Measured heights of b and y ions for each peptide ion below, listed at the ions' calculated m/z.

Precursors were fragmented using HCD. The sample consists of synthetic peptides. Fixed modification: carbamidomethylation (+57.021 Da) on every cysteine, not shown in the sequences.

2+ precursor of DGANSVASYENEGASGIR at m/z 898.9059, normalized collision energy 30
```text
[173.056,8%] b2
[175.119,8%] y1
[244.093,13%] b3
[288.203,1%] y2
[345.224,5%] y3
[358.136,9%] b4
[432.257,8%] y4
[445.168,14%] b5
[503.294,3%] y5
[544.236,3%] b6
[560.315,15%] y6
[615.273,4%] b7
[689.358,6%] y7
[803.401,17%] y8
[932.443,28%] y9
[1095.506,26%] y10
[1182.539,57%] y11
[1253.576,100%] y12
[1352.644,18%] y13
[1439.676,11%] y14
[1553.719,2%] y15
```

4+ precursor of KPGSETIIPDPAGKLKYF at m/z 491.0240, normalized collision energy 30
```text
[166.086,14%] y1
[226.155,2%] b2
[283.176,1%] b3
[300.653,2%] b6 2+
[329.150,12%] y2
[357.195,1%] b7 2+
[370.208,1%] b4
[378.226,1%] y6 2+
[379.210,18%] y10 3+
[413.737,2%] b8 2+
[413.745,2%] y7 2+
[416.904,2%] y11 3+
[457.245,4%] y3
[462.263,94%] b9 2+
[462.271,94%] y8 2+
[499.251,9%] b5
[519.777,11%] b10 2+
[519.785,11%] y9 2+
[560.307,1%] y15 3+
[568.303,100%] b11 2+
[568.311,100%] y10 2+
[570.329,3%] y4
[600.299,45%] b6
[624.853,18%] y11 2+
[696.380,5%] b14 2+
[713.383,91%] b7
[755.445,7%] y6
[826.467,8%] b8
[826.482,8%] y7
[923.520,29%] b9
[923.535,29%] y8
[1038.547,3%] b10
[1038.562,3%] y9
[1135.599,1%] b11
[1135.615,1%] y10
```

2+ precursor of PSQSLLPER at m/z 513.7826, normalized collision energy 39
```text
[175.119,100%] y1
[185.092,38%] b2
[304.162,4%] y2
[313.151,13%] b3
[400.183,11%] b4
[401.214,85%] y3
[514.298,79%] y4
[627.382,36%] y5
[714.414,92%] y6
[842.473,42%] y7
[929.505,95%] y8
```

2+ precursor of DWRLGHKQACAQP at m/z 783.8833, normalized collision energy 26
```text
[244.129,1%] y2
[458.215,2%] b3
[571.299,1%] b4
[626.804,3%] b10 2+
[628.320,1%] b5
[633.330,1%] y11 2+
[662.322,8%] b11 2+
[674.293,1%] y6
[726.352,100%] b12 2+
[726.370,100%] y12 2+
[765.379,5%] b6
[802.388,1%] y7
[893.474,3%] b7
[1021.533,1%] b8
[1092.570,1%] b9
[1323.637,2%] b11
```

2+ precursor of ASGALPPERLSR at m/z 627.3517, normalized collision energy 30
```text
[175.119,82%] y1
[216.098,26%] b3
[287.135,82%] b4
[375.235,6%] y3
[400.219,33%] b5
[427.746,100%] y7 2+
[484.288,29%] y8 2+
[497.272,28%] b6
[519.806,6%] y9 2+
[531.336,13%] y4
[548.317,15%] y10 2+
[591.833,18%] y11 2+
[723.367,7%] b8
[757.432,6%] y6
[854.484,75%] y7
[1079.584,34%] b11
```

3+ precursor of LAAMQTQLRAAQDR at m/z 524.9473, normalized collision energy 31
```text
[175.119,7%] y1
[185.128,18%] b2
[245.124,1%] y4 2+
[256.166,7%] b3
[290.146,1%] y2
[358.694,1%] y6 2+
[415.236,1%] y7 2+
[418.204,1%] y3
[479.265,2%] y8 2+
[489.242,1%] y4
[529.789,13%] y9 2+
[560.279,2%] y5
[593.818,29%] y10 2+
[659.338,31%] y11 2+
[694.857,100%] y12 2+
[730.375,51%] y13 2+
```

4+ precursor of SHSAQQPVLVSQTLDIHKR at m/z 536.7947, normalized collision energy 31
```text
[175.119,22%] y1
[225.098,20%] b2
[256.117,24%] b5 2+
[277.182,4%] y4 2+
[303.214,8%] y2
[312.130,13%] b3
[320.146,21%] b6 2+
[334.696,2%] y5 2+
[368.672,19%] b7 2+
[383.167,17%] b4
[418.206,9%] b8 2+
[440.273,16%] y3
[441.761,11%] y7 2+
[474.749,2%] b9 2+
[502.631,24%] y13 3+
[505.791,7%] y8 2+
[511.226,37%] b5
[549.307,79%] y9 2+
[553.357,18%] y4
[598.841,60%] y10 2+
[631.828,2%] b12 2+
[639.284,91%] b6
[655.383,100%] y11 2+
[668.384,24%] y5
[704.917,20%] y12 2+
[753.444,54%] y13 2+
[781.468,18%] y6
[796.407,2%] b15 2+
[835.406,11%] b8
[882.516,24%] y7
[948.490,3%] b9
[1010.574,7%] y8
[1097.606,28%] y9
[1196.675,6%] y10
[1309.759,3%] y11
```